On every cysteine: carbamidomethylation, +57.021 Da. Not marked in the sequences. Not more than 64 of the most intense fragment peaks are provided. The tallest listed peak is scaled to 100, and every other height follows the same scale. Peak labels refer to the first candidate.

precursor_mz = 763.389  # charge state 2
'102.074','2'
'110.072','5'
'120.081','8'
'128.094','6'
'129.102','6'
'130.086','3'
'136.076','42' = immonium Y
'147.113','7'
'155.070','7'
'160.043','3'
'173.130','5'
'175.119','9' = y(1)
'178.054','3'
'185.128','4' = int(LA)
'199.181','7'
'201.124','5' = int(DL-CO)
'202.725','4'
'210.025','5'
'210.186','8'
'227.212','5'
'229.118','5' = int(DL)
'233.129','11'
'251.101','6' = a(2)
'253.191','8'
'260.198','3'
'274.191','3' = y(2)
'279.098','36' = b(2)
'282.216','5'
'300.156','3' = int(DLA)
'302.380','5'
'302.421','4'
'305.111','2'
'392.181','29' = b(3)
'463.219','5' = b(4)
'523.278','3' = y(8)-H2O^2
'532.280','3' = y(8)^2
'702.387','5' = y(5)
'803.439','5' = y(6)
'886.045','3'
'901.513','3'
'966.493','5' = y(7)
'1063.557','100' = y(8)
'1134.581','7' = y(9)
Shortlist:
  YDLAPYTWELVR [near certain, 99%]
Molecular formula: C73H104N16O20
Monoisotopic mass: 1524.7613 Da
Share of listed intensity explained: 68%
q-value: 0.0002
Order not fixed by the main ion series: Y1-D2, W8-L10

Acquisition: Proteins were subjected to digestion with trypsin. For these measurements the instrument was Orbitrap Fusion. Multiply charged fragments may be listed at their singly charged m/z, since the data were charge-deconvoluted.